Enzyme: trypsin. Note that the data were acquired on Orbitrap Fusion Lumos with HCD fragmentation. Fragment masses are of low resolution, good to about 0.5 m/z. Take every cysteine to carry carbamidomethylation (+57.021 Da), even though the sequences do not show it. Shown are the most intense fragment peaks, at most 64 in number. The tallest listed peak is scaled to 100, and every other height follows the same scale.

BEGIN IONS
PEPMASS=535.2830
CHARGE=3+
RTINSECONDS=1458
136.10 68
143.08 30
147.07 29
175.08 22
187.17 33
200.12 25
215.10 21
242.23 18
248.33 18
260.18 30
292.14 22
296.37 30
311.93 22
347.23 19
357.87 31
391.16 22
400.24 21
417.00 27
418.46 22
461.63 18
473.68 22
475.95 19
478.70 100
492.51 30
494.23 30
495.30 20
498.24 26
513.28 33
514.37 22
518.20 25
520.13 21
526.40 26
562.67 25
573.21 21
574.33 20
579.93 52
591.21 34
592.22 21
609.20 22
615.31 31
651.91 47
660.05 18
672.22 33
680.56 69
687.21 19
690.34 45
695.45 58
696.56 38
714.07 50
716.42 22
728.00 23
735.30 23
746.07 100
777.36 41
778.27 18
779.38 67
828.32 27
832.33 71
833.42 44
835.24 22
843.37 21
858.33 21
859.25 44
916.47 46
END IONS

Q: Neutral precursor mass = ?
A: Applying (m/z − 1.00728) × 3 yields 1602.827 Da.

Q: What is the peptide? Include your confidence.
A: LTSHQM(+15.99)LSSTEILK
Reliability: 0.99

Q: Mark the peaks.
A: 147.07 y1, 187.17 a2 or y3^2+, 215.10 b2, 242.23 y2-H2O, 260.18 y2, 357.87 b6^2+, 651.91 y11^2+, 690.34 y6, 695.45 y12^2+, 714.07 b6, 746.07 y13^2+, 777.36 y7, 778.27 y7 M+1

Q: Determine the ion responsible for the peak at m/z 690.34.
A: Identity of m/z 690.34: y6 - the last 6 residues (STEILK), charge 1+.

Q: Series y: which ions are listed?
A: y1, y2, y6, y7, y11, y12 and y13.

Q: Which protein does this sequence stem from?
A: Neurofibromin (NF1, P21359, Homo sapiens), residues 585 to 598.

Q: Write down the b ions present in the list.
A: b2 and b6.